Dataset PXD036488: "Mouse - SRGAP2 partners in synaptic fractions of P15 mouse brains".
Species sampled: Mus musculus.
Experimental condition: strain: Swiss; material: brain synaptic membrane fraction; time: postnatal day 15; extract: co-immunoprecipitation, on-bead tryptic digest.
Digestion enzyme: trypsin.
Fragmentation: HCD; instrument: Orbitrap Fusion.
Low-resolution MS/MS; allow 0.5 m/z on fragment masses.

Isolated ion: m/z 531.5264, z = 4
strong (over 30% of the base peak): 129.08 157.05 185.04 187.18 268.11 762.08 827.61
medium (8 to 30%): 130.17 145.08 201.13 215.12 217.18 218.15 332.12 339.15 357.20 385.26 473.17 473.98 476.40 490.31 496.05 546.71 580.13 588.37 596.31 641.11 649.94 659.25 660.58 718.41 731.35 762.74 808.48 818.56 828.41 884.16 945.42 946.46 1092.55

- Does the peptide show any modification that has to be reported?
  No.

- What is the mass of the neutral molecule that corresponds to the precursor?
  That works out to 2122.076 Da: (m/z − 1.00728) × 4.

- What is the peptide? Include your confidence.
  AIATLMSDEVFHDIAYKAK
Est. probability: 0.98

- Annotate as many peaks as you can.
  157.05 [a2] | 762.08 [y13 2+] | 827.61 [y14 2+] | 129.08 [y1-H2O] | 185.04 [b2] | 884.16 [y15 2+] | 718.41 [y12 2+] | 660.58 [y11 2+] | 546.71 [y9 2+] | 218.15 [y2] | 580.13 [y5] | 818.56 [y14-H2O 2+] | 339.15 [b4-H2O] | 945.42 [y8] | 596.31 [y10 2+] | 357.20 [b4] | 201.13 [y2-NH3] | 808.48 [y7] | 1092.55 [y9] | 946.46 [y8 M+1]

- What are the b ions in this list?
  b2 and b4.